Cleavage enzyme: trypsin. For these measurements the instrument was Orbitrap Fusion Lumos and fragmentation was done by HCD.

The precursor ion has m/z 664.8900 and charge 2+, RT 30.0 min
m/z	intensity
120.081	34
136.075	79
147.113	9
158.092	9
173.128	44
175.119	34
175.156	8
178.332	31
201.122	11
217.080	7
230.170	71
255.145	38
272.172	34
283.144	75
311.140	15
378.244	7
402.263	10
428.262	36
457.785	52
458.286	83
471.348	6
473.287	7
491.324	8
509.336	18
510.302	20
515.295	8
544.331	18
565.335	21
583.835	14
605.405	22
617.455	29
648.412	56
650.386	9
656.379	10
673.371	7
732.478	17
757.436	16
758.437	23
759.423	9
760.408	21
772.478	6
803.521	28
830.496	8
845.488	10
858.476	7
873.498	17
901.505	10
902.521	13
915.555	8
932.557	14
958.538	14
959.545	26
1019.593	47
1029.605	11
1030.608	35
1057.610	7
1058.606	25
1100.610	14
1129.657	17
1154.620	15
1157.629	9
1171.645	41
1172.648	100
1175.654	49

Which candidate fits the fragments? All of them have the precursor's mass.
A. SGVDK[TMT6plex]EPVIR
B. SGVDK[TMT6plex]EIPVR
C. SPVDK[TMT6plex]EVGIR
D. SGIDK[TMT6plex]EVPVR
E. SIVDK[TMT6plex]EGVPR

The answer is E. How many b and y ions match? 1 for A, 2 for B, 1 for C, 2 for D and 11 for E.

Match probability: 99%
Interpreted peaks:
158.092,y1-NH3
173.128,a2
175.119,y1
201.122,b2
230.170,cleaved tag
255.145,y2-NH3
272.172,y2
428.262,y4
457.785,y6^2
515.295,y7^2
544.331,K[TMT6plex]EG internal
656.379,prec-NH3^2
772.478,b5
901.505,b6
958.538,b7
1029.605,y7
1057.610,b8